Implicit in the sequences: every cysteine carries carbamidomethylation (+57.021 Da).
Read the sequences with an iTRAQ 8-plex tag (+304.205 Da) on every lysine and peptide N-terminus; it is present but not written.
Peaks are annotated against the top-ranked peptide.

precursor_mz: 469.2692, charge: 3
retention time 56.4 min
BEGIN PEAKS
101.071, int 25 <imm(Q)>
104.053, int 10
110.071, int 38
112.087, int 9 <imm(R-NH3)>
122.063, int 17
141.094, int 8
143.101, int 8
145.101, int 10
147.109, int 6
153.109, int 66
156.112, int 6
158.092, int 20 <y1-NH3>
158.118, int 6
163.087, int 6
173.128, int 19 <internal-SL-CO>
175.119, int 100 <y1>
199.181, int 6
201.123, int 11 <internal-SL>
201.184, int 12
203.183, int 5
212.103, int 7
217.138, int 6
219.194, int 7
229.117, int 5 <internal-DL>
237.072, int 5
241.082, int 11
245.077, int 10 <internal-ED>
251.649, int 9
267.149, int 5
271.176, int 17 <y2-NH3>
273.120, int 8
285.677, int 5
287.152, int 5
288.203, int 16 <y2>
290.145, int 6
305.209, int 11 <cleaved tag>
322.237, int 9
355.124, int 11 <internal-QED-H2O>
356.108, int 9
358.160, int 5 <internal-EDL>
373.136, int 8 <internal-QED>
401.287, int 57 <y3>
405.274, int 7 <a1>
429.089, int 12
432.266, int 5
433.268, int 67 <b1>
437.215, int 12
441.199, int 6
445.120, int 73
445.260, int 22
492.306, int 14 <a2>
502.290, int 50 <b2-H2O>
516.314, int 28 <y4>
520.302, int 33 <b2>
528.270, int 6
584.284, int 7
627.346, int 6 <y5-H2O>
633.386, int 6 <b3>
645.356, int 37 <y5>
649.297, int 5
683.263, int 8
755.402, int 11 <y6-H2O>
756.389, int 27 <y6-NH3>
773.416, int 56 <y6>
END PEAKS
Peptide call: QSLQEDLLR
Match confidence: firm, 99%
Molecular formula: C53[13C]7H104N17[15N]O20 | Precursor error: -1.5 ppm | Explained intensity: 60% | Protein: DNA mismatch repair protein (Msh2, F7FQ51) | Observed mass: 1404.786 Da

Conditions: The sample was sourced from Rattus rattus. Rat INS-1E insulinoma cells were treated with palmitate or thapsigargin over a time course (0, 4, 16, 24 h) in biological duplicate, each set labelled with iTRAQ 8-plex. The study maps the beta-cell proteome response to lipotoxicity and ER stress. Experimental condition: material: INS-1E insulinoma cells; strain: INS-1E. Peptides were produced with trypsin as the protease. Mass spectrometer: LTQ Orbitrap Velos. Fragmentation method: HCD.